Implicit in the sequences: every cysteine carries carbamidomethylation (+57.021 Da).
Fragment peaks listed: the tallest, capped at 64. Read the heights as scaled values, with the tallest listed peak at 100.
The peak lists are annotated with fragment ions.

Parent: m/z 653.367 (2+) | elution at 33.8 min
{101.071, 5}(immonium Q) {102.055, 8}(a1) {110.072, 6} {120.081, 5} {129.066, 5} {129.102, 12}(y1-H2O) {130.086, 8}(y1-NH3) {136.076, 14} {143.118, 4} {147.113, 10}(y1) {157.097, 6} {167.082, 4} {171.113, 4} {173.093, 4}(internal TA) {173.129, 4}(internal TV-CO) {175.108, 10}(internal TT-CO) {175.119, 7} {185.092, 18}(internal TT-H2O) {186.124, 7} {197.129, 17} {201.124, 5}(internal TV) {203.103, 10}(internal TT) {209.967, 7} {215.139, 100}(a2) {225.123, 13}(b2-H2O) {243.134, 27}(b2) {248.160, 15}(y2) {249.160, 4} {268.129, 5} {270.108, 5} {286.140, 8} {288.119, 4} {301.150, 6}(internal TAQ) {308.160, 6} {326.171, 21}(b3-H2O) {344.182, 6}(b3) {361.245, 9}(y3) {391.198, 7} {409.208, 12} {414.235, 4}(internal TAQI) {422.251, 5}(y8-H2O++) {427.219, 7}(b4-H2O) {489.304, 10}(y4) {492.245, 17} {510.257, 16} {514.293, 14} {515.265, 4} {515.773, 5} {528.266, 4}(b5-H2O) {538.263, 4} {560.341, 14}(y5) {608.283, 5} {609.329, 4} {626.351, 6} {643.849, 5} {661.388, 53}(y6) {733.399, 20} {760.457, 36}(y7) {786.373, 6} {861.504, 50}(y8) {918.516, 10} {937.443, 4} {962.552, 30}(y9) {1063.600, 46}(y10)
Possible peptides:
1. EITTTVTAQITK (0.99)
Modifications: none
Molecular formula: C56H100N14O21
Taxon: Cupriavidus necator
Observed mass: 1304.719 Da
Residues the ladder does not order: E1-I2

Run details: The sample derives from Cupriavidus necator H16. The sample: strain: H16 (DSM 428); genome: GCA_000009285.2; material: whole cells; setting: chemostat steady state; medium: minimal medium, ammonium limitation (fructose carbon source); dilution rate: 0.25 per hour. The peptides result from digestion with trypsin. The fragmentation method was HCD, and the measurements were made on Q Exactive HF.